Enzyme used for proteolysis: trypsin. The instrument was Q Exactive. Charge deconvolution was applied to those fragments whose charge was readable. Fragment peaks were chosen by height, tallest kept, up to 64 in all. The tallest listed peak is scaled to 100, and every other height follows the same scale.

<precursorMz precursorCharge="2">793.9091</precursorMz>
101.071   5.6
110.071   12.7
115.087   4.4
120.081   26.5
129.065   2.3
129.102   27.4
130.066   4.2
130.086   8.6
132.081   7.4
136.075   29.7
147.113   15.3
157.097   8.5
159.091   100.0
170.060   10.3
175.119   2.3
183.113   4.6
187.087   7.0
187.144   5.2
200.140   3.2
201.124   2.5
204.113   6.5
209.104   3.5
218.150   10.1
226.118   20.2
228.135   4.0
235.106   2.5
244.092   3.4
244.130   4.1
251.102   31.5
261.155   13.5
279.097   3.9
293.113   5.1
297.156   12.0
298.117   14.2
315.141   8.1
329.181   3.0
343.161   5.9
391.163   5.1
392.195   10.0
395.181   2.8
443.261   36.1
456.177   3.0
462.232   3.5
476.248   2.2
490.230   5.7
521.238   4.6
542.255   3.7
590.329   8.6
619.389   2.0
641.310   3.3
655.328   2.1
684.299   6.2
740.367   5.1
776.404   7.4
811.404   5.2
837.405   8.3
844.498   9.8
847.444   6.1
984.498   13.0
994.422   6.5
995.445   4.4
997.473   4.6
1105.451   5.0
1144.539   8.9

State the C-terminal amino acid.
Lysine [K].

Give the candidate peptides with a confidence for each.
1) VGADFIHAWFPQAK [0.99]

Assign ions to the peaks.
147.11 (y1) | 218.15 (y2) | 443.26 (y4) | 590.33 (y5) | 776.40 (y6) | 847.44 (y7) | 984.50 (y8) | 157.10 (b2) | 228.14 (b3) | 343.16 (b4) | 490.23 (b5) | 740.37 (b7) | 811.40 (b8) | 997.47 (b9) | 1144.54 (b10) | 130.09 (y1-NH3) | 201.12 (y2-NH3) | 329.18 (y3-NH3) | 129.10 (a2) | 200.14 (a3) | 462.23 (a5) | 129.07 (int GA) | 209.10 (int HA) | 226.12 (int PQ) | 244.09 (int GAD) | 297.16 (int PQA) | 391.16 (int GADF) | 395.18 (int HAW) | 101.07 (imm(Q)) | 110.07 (imm(H)) | 120.08 (imm(F)) | 159.09 (imm(W))

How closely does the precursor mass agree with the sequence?
Calculated m/z: 793.9094; error: -0.3 ppm.

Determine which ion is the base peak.
m/z 159.091 is assigned as imm(W), that is, the immonium ion of tryptophan.